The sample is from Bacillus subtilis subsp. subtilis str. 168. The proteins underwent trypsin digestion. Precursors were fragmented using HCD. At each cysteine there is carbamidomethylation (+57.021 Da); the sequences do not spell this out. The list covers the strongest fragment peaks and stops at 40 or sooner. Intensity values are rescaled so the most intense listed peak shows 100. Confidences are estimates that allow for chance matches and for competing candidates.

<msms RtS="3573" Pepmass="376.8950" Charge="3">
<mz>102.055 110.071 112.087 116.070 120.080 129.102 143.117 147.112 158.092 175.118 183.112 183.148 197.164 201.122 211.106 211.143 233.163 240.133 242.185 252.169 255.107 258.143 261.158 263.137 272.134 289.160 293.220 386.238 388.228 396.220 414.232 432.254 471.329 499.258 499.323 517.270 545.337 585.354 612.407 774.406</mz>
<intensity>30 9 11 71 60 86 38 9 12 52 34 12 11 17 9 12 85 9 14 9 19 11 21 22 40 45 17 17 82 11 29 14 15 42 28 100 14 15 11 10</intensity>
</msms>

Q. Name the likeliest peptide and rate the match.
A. LKLSGIEVNR
ID confidence: almost certain, 98%
Could also be: none

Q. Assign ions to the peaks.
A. {"102.06": "imm E", "112.09": "imm R-17", "158.09": "y1-17", "175.12": "y1", "240.13": "int. LSG-18", "242.19": "b2", "258.14": "int. LSG", "272.13": "y2-17", "289.16": "y2", "386.24": "int. KLSG", "388.23": "y3", "471.33": "a5", "499.26": "y4-18", "499.32": "b5", "517.27": "y4", "612.41": "b6", "774.41": "y7"}

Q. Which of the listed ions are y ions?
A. y1, y2, y3, y4 and y7.